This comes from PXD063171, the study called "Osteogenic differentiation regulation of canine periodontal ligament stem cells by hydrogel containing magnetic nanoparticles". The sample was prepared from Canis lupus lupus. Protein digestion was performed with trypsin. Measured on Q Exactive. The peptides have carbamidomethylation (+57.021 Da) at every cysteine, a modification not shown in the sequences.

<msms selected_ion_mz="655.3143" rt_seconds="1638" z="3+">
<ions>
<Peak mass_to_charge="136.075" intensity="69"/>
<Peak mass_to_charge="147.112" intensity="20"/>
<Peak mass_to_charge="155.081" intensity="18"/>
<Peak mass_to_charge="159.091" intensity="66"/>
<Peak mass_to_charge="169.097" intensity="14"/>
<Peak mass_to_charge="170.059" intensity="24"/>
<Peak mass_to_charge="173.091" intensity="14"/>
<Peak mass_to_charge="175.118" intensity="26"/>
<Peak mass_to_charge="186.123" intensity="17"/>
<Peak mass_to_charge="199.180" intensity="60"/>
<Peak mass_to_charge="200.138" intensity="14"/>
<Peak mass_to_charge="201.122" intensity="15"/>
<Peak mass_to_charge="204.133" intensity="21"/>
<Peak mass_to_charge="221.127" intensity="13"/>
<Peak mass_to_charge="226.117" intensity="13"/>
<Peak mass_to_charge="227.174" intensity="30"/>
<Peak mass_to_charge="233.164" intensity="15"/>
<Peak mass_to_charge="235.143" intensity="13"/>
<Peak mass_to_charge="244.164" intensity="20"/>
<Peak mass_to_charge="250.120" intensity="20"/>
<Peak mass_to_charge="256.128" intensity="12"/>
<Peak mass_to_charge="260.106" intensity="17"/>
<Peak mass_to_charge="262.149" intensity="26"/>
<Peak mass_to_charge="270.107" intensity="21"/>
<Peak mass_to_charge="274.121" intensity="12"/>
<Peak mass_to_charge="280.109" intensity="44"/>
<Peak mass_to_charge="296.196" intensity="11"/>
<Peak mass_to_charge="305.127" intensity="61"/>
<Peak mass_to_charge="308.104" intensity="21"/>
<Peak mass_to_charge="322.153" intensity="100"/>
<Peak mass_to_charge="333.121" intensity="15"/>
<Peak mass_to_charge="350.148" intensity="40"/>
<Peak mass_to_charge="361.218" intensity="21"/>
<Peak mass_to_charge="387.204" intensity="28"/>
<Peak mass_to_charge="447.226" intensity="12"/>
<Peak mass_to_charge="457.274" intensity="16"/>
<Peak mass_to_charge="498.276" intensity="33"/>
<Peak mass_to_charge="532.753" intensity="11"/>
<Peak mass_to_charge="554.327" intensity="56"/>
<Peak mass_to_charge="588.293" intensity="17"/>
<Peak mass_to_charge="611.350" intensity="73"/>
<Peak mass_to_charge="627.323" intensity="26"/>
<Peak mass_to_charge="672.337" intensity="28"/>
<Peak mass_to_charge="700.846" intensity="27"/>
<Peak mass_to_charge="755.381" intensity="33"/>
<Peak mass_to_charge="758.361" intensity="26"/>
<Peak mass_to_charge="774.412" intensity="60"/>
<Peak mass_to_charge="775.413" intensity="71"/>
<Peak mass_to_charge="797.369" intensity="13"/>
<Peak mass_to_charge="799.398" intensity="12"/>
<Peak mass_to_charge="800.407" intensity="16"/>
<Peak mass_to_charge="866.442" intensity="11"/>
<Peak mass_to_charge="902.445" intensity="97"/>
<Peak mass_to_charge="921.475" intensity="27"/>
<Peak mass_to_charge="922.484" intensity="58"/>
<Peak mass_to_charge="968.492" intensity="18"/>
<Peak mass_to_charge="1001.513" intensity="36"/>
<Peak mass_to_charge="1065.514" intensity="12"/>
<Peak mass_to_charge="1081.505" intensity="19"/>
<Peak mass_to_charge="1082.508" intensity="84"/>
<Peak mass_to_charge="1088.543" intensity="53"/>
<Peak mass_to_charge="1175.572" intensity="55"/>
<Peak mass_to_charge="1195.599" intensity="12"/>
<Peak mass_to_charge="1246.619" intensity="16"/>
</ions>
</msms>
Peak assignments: {"imm. Y": 136.08, "internal-GP": 155.08, "imm. W": 159.09, "internal-PA": 169.10, "y1+": 175.12, "internal-GPA": 226.12, "internal-PAS": 256.13, "y2+": 262.15, "internal-DGP": 270.11, "a2+": 322.15, "b2+": 350.15, "y3+": 361.22, "y4+": 498.28, "y10++": 588.29, "y5+": 627.32, "y12++": 672.34, "y13++": 700.85, "y6+": 755.38, "y14++": 758.36, "y7+": 902.45, "y8+": 1001.51, "y9+": 1088.54, "y10+": 1175.57, "y11+": 1246.62}
Top hit: WYVDGPASSVFQEHVSR
Estimated probability: 99%
Lower-ranked matches: none found
PTMs: none
Calculated mass: 1962.9224 Da
Error: -0.7 ppm
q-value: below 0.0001
Protein: Terpene cyclase/mutase family member (LSS, A0A8C0TBN9)
Location: 349-365
Precursor neutral mass: 1962.921 Da
Stretches of unproven order: W1-Y2
Looks chimeric with: ILCFYGPPGVGK (2+), giving y1+ 147.11, y2+ 204.13, b2+ 227.17, b3+ 387.20, y5+ 457.27, y6+ 554.33, y7+ 611.35, y8+ 774.41, y9+ 921.48, y10+ 1081.51